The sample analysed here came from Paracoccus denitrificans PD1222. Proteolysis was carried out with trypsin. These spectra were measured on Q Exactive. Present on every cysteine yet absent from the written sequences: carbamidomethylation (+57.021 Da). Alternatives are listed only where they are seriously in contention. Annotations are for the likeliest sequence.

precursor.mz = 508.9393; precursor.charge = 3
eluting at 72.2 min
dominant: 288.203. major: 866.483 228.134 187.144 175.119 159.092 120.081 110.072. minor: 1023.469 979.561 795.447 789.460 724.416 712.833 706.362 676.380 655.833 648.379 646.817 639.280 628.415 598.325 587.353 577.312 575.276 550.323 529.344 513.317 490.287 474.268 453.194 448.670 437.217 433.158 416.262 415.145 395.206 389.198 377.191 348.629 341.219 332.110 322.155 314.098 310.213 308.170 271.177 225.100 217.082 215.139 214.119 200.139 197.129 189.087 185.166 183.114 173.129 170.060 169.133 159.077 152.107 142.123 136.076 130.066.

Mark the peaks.
175.119 → y1
288.203 → y2
474.268 → y4
587.353 → y5
724.416 → y6
795.447 → y7
866.483 → y8
979.561 → y9
490.287 → y9++
598.325 → y11++
655.833 → y12++
706.362 → y13++
215.139 → b2
271.177 → y2-NH3
197.129 → b2-H2O
187.144 → a2
189.087 → int. TD-CO
217.082 → int. TD
314.098 → int. DSE-H2O
332.110 → int. DSE
433.158 → int. TDSE
437.217 → int. HLAD
110.072 → H immonium

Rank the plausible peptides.
LTDSELAAHLADLR (0.99)

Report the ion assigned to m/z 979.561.
The peak at m/z 979.561 belongs to y9, i.e. the last 9 residues (LAAHLADLR), charge 1+.

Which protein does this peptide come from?
Glutamine--fructose-6-phosphate aminotransferase [isomerizing] (glmS, A1AZN7), residues 421 to 434.